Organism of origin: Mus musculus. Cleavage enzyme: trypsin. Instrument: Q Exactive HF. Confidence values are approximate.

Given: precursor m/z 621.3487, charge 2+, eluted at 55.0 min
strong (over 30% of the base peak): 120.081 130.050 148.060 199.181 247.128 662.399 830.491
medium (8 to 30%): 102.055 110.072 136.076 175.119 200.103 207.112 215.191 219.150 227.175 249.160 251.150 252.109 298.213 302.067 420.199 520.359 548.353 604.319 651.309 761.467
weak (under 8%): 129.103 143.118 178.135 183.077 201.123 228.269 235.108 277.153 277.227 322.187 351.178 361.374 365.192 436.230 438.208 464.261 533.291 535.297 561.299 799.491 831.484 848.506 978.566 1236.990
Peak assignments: 148.06 = y1, 247.13 = y2, 227.18 = b2, 298.21 = b3, 548.35 = b5, 662.40 = b6, 761.47 = b7, 848.51 = b8, 130.05 = y1-18, 830.49 = b8-18, 199.18 = a2, 520.36 = a5, 207.11 = SF-28 internal, 235.11 = SF internal, 251.15 = LH internal, 252.11 = HN internal, 322.19 = ALH internal, 351.18 = HNV internal, 365.19 = LHN internal, 436.23 = ALHN internal, 438.21 = HNVS internal, 464.26 = LHNV internal, 102.06 = imm. E, 110.07 = imm. H, 120.08 = imm. F
First choice: LLALHNVSFVE
Assignment confidence: very strong, 99%
Precursor mass error: +1.0 ppm
Explained intensity: 74%
Source protein: Protein PML (Pml, Q60953)
Residues: 806-816
Protein's organism: Mus musculus
Precursor neutral mass: 1240.683 Da
Order not shown by the fragments: L4-H5